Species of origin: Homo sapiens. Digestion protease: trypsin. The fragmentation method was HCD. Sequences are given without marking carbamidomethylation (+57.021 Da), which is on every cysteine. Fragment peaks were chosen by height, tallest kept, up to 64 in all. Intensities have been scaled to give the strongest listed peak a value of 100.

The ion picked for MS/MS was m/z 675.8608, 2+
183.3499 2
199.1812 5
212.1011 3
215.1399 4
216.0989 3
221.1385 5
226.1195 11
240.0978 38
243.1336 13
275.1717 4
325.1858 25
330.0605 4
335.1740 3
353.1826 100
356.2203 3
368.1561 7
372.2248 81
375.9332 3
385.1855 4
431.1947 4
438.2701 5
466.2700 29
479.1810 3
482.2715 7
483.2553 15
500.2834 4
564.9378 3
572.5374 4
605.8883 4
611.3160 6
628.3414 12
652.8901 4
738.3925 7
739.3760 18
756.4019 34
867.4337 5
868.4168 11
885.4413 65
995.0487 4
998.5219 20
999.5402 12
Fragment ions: 275.1717: y2 +QK, 372.2248: y3 +P, 500.2834: y4 +Q, 628.3414: y5 +Q, 756.4019: y6 +Q, 885.4413: y7 +E, 998.5219: y8 +L, 240.0978: b2 +[Gln->pyro-Glu]-QQ, 353.1826: b3 +L, 466.2700: b4 +L, 482.2715: y4-H2O, 483.2553: y4-NH3, 611.3160: y5-NH3, 739.3760: y6-NH3, 867.4337: y7-H2O, 868.4168: y7-NH3, 335.1740: b3-H2O, 212.1011: a2, 325.1858: a3, 438.2701: a4, 215.1399: LE-CO internal, 226.1195: QP internal, 243.1336: LE internal, 356.2203: LLE internal, 385.1855: QQQ internal
Candidates:
- [Gln->pyro-Glu]-QQLLEQQQPQK: 99%
Mods: cyclisation to pyroglutamate on the N-terminus | Share of listed intensity explained: 88% | Precursor neutral mass: 1349.707 Da